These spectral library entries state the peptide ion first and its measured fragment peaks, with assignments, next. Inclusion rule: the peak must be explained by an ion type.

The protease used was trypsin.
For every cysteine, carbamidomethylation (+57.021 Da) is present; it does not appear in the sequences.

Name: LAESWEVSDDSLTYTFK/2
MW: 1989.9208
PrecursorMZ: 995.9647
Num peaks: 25
314.167 2 b3
395.224 12 y3
401.197 3 b4
474.193 3 internal AESW
532.200 3 internal ESWE
541.261 4 y4-NH3
558.286 19 y4
569.268 10 b5-H2O
587.279 7 b5
659.331 10 y5
688.324 4 a6
698.310 7 b6-H2O
716.318 15 b6
787.389 2 a7
797.370 4 b7-H2O
815.385 20 b7
859.458 3 y7
902.417 2 b8
903.916 3 y15 2+
987.449 2 prec-NH3 2+
1089.494 2 y9
1176.535 10 y10
1275.592 1 y11
1433.650 5 b13
1990.917 100 prec
Certainty: very strong, 99%

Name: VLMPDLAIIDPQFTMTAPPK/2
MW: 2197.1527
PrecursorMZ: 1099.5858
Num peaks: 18
341.221 15 y3
344.196 6 b3
627.312 2 y6-NH3
669.363 24 b6
673.335 2 y12 2+
740.395 44 b7
745.388 4 y7
825.489 5 a8
853.483 37 b8
966.577 7 b9
1020.505 2 y9
1081.603 4 b10
1082.602 5 b10 13C
1090.587 2 prec-H2O 2+
1117.587 10 y10
1854.962 73 y17
1986.013 22 y18
2198.154 100 prec
Certainty: very strong, 99%

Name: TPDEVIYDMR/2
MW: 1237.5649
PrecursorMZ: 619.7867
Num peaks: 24
289.131 2 y2-NH3
296.117 2 b3-H2O
306.154 18 y2
314.131 9 b3
415.175 8 a4
421.180 9 y3
441.193 7 internal PDEV
443.172 18 b4
514.245 6 a5
524.230 8 b5-H2O
542.238 17 b5
554.279 5 internal PDEVI
584.245 24 y4
610.779 9 prec-H2O 2+
655.324 10 b6
680.294 2 y5-NH3
697.327 44 y5
796.396 24 y6
925.430 4 y7
933.410 5 b8
1040.473 17 y8
1119.495 6 y9-H2O
1137.513 53 y9
1238.565 100 prec
Certainty: very strong, 99%

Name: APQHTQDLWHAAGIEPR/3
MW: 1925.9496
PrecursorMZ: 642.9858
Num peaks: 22
272.167 3 y2
425.729 2 y8 2+
446.221 2 b8 2+
544.270 1 y14 3+
571.319 2 y5
575.309 3 y10 2+
575.811 4 y10 2+ 13C
607.787 3 b10 2+
619.306 11 y16 3+
636.991 9 prec-H2O 3+
713.392 18 y7
747.376 3 y13 2+
778.333 3 b7
806.909 2 y14-H2O 2+
815.907 4 y14 2+
819.403 3 b15-H2O 2+
828.389 3 b15 2+
850.453 3 y8
928.454 1 y16 2+
1630.813 10 y14
1758.865 6 y15
1926.950 100 prec
Certainty: very strong, 99%

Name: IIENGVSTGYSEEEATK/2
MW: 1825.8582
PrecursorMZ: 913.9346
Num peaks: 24
199.176 2 a2
301.110 2 internal ENG
319.195 2 y3
356.214 7 b3
470.256 5 b4
510.252 5 b5-NH3
527.273 3 b5
577.280 1 y5
609.324 5 b6-NH3
626.345 20 b6
695.359 3 b7-H2O
713.381 7 b7
791.841 1 y15-H2O 2+
792.352 4 y15-NH3 2+
796.429 1 b8-H2O
797.418 1 b8-NH3
814.425 3 b8
956.420 4 y8
1013.436 3 y9
1114.488 1 y10
1201.507 2 y11
1600.693 17 y15
1713.771 4 y16
1826.859 100 prec
Certainty: very strong, 99%

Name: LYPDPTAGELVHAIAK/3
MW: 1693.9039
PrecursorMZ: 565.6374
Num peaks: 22
249.158 6 a2
277.150 3 b2
402.267 5 y4
411.187 2 internal PDPT
432.252 2 y8-NH3 2+
469.267 2 y9 2+
527.946 6 y15 3+
539.322 15 y5
555.307 2 y11 2+
555.811 3 y11 2+ 13C
594.835 5 y12-H2O 2+
638.396 13 y6
652.347 4 y13-H2O 2+
661.356 8 y13 2+
700.879 3 y14-H2O 2+
751.478 9 y7
937.540 8 y9
1008.580 4 y10
1109.639 3 y11
1206.673 100 y12
1418.772 11 y14
1581.818 5 y15
Certainty: very strong, 99%